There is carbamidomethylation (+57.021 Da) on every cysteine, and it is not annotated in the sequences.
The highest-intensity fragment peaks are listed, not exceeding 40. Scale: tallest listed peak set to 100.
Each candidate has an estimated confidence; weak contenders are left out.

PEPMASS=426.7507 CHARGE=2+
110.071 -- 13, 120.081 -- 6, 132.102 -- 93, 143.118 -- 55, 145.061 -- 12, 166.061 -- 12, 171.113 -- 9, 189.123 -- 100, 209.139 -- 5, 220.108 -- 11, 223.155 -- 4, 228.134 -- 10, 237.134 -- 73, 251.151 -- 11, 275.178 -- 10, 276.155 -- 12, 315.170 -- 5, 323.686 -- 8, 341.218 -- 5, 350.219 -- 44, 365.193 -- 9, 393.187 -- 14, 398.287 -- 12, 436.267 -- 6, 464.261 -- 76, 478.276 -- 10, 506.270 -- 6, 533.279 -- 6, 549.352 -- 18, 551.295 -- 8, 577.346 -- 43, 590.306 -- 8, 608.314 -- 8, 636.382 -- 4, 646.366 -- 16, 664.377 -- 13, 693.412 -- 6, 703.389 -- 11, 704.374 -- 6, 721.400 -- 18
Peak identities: 110.071 imm. H, 132.102 y1, 145.061 int(SG), 171.113 y2-H2O, 189.123 y2, 209.139 a2, 223.155 int(HI-CO), 228.134 int(IN), 237.134 b2, 251.151 int(HI), 276.155 y3, 315.170 int(NIS), 323.686 b6-H2O^2, 341.218 int(INI), 350.219 b3, 365.193 int(HIN), 436.267 a4, 464.261 b4, 478.276 int(HINI), 549.352 a5, 577.346 b5, 636.382 a6, 646.366 b6-H2O, 664.377 b6, 693.412 a7, 703.389 b7-H2O, 704.374 b7-NH3, 721.400 b7
Ranking:
#1 VHINISGL, probability 99%
Mods: none; Theoretical neutral mass: 851.4865 Da; Mass error: +0.4 ppm; Intensity explained: 80%; Neutral mass: 851.487 Da; Stretches of unproven order: V1-H2

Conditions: Conditions of this sample: run type: standard; material: synthetic tryptic peptide pool. Setup: Orbitrap Fusion ETD, HCD. Source: synthetic peptides.